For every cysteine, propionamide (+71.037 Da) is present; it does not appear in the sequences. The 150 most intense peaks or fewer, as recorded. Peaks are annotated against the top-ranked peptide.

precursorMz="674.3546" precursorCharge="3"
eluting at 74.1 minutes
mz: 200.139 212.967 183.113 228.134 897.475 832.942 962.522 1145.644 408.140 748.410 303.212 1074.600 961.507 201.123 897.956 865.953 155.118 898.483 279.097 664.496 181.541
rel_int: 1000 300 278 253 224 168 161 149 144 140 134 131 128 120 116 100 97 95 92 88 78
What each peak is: a2 at 200.139; b2 at 228.134; int. DY at 279.097; y2 at 303.212; int. EDY at 408.140; y6 at 748.410; y14^2 at 832.942; y15^2 at 897.475; y8 at 961.507; y9 at 1074.600; y10 at 1145.644
Ranking:
1) NLEDYLQALNVNM(ox)ALRK | good
PTMs: oxidation on M13
Chemical formula: C87H145N25O28S
Calculated mass: 2020.0412 Da
Matched intensity: 64%
Bonds covered: 7 of 16
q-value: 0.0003
Taxon: Bos taurus

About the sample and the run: Species of origin: Bos taurus. Sample details: strain: German Holstein; material: kidney cortex and medulla; medium: total mixed ration, 15% crude protein. Proteolysis was carried out with trypsin. Analysis was carried out on Q Exactive HF.